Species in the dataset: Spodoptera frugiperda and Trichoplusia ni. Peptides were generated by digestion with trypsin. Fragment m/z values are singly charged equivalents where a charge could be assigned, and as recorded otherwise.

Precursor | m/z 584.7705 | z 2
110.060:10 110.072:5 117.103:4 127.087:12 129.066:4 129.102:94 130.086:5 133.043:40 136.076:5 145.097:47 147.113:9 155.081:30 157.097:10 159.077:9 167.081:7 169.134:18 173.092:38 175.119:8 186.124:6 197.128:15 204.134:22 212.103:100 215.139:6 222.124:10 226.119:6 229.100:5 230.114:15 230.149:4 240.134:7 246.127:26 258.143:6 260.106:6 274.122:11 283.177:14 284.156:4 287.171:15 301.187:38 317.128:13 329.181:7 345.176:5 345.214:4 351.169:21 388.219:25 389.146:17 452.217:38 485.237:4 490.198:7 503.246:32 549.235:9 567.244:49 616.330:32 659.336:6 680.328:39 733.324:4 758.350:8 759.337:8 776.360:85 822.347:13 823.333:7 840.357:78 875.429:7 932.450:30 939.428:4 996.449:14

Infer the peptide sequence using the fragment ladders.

The precursor appears at m/z 584.7705 with charge 2+; its neutral mass is 1167.526 Da.

Start at 19.018 (water plus a proton) and follow the y series from the C-terminus:
y1 147.113: +128.095 = K
y2 204.134: +57.021 = G
y3 351.169: +147.035 = M(+15.99)
y4 452.217: +101.048 = T
y5 567.244: +115.027 = D
y6 680.328: +113.084 = L/I
y7 840.357: +160.029 = C(+57.02)
y8 939.428: +99.071 = V
y9 996.449: +57.021 = G
Remainder from the last y ion to MH+: 172.08 = perhaps A + T (order unknown)

b series, read from the N-terminus, beginning at a proton (1.007):
b2 173.092: +172.085 = perhaps A + T (order unknown)
b3 230.114: +57.022 = G
b4 329.181: +99.067 = V

The steps fix [172.085 Da]GVC(+57.02)LDTM(+15.99)GK, where a mass stands for residues that they leave open. Each L may be isoleucine.

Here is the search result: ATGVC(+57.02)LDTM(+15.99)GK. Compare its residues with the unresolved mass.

Gap 172.085 -> AT (172.085)
Total: 1167.526 Da calculated, 1167.526 Da from the precursor.

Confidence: 99%
Interpreted peaks: y1 at 147.11, y2 at 204.13, y3 at 351.17, y4 at 452.22, y5 at 567.24, y6 at 680.33, y7 at 840.36, y8 at 939.43, y9 at 996.45, b2 at 173.09, b3 at 230.11, b4 at 329.18, y1-H2O at 129.10, y1-NH3 at 130.09, y2-H2O at 186.12, y3-CH4SO at 287.17, y4-CH4SO at 388.22, y5-CH4SO at 503.25, y5-H2O at 549.24, y6-CH4SO at 616.33, y7-CH4SO at 776.36, y7-H2O at 822.35, y7-NH3 at 823.33, y8-CH4SO at 875.43, y9-CH4SO at 932.45, b2-H2O at 155.08, b3-H2O at 212.10, a2 at 145.10, a4 at 301.19, int. GV at 157.10, int. TG at 159.08, int. TGV-H2O at 240.13, int. C(+57.02)L-CO at 246.13, int. TGV at 258.14, int. VC(+57.02) at 260.11, int. C(+57.02)L at 274.12, int. GVC(+57.02) at 317.13, int. C(+57.02)LD at 389.15, int. C(+57.02)LDT at 490.20, imm(C(cam)) at 133.04